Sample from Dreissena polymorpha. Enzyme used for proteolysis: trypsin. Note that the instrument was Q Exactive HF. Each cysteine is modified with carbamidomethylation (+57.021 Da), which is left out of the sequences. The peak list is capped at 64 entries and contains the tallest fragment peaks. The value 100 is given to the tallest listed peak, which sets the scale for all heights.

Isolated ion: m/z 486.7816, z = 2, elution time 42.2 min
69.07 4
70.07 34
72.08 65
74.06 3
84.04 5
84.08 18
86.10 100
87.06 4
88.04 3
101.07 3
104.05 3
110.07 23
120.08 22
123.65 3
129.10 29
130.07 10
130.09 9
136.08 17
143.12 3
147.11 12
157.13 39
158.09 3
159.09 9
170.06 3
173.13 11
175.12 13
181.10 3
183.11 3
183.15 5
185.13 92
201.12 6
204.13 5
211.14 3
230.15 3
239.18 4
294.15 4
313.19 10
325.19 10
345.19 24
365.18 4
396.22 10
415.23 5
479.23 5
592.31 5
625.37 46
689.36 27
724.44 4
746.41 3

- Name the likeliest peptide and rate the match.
  IAVPLNAM(ox)K
Chance of being right: 99%

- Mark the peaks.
  70.07 Imm-P
72.08 Imm-V
84.08 Imm-K-NH3
86.10 Imm-L/I
87.06 Imm-N
104.05 Imm-M
129.10 y(1)-H2O+
130.09 y(1)-NH3+
147.11 y(1)+
157.13 a(2)+
183.15 internal PL-CO
185.13 b(2)+
211.14 internal PL
230.15 y(2)-CH4SO+
294.15 y(2)+
313.19 y(6)-CH4SO++
325.19 internal PLN
345.19 y(6)++
365.18 y(3)+
396.22 internal PLNA
415.23 y(4)-CH4SO+
479.23 y(4)+
592.31 y(5)+
625.37 y(6)-CH4SO+
689.36 y(6)+
724.44 y(7)-CH4SO+

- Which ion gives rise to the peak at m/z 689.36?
  That peak, m/z 689.36, is y(6)+: the last 6 residues (PLNAMK), charge 1+.

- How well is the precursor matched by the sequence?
  The calculated m/z comes out at 486.7810, for an error of +1.3 ppm.

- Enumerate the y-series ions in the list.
  y1, y2, y3, y4, y5 and y6.